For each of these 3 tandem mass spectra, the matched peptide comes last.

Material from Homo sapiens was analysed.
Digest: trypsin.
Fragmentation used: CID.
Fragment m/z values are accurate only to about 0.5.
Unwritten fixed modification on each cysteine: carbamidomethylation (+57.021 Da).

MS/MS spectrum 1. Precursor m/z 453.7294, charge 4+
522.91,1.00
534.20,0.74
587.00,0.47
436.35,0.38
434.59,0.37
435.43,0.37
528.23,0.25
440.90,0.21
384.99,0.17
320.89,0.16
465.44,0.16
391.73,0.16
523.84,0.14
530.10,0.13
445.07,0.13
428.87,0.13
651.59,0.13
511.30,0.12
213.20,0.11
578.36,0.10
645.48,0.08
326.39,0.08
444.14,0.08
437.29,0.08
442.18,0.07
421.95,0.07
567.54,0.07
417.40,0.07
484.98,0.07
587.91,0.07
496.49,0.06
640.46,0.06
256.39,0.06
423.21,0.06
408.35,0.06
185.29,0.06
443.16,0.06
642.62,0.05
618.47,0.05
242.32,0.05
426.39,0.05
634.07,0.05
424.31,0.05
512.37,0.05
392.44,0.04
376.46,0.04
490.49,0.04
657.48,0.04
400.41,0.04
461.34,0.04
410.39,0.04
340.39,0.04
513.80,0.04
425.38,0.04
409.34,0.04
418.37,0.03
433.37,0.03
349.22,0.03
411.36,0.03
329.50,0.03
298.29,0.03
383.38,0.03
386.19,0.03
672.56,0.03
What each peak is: 465.44 y(8) 2+; 522.91 y(9) 2+; 587.00 y(10) 2+; 391.73 y(10) 3+; 651.59 y(11) 2+; 434.59 y(11) 3+; 534.20 y(14) 3+; 213.20 b(2); 326.39 b(3); 383.38 b(4); 511.30 b(5); 640.46 b(6); 320.89 b(6) 2+; 298.29 a(3); 512.37 b(5) 13C
Candidates, best first:
1) IVLGQEQDSYGGKFDR [near certain]

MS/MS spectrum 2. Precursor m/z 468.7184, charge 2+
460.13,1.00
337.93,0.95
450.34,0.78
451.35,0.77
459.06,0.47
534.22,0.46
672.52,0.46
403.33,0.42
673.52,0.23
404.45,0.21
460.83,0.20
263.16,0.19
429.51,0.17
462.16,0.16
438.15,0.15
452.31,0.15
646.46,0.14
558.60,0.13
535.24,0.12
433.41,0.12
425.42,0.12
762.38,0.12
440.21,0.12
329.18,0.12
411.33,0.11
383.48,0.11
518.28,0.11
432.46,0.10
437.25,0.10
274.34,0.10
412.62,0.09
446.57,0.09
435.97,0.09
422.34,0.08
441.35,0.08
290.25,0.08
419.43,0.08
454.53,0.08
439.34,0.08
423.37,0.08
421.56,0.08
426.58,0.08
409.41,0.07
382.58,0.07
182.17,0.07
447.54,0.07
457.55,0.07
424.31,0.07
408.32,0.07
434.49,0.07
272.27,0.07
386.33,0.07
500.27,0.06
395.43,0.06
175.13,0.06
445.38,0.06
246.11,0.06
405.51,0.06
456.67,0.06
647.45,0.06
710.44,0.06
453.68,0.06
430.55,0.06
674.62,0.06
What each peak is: 175.13 y(1); 403.33 y(3); 290.25 b(2); 762.38 b(6); 272.27 b(2)-H2O; 534.22 b(4) or y(4); 460.13 prec-H2O 2+
Candidates, best first:
1) (ac)-SCLMVER [very likely]

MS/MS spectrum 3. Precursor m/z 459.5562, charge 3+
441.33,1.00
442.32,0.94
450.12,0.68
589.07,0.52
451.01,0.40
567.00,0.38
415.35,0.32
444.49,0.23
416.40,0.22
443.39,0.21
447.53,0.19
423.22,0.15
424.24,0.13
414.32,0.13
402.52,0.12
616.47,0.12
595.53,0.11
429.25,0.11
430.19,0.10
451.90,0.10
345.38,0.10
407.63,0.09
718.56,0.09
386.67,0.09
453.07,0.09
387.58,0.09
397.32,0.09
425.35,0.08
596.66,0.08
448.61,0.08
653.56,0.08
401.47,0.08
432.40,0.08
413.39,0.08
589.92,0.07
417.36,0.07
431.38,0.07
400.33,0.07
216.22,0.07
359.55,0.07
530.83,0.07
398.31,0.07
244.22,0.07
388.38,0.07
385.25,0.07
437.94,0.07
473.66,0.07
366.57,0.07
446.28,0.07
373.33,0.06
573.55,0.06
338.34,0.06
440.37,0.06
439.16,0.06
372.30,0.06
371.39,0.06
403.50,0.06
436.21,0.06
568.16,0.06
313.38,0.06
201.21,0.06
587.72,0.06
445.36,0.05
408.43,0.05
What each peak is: 718.56 y(7); 567.00 y(11) 2+; 244.22 b(2)
Candidates, best first:
1) QDASEKDGGTRGR [very likely]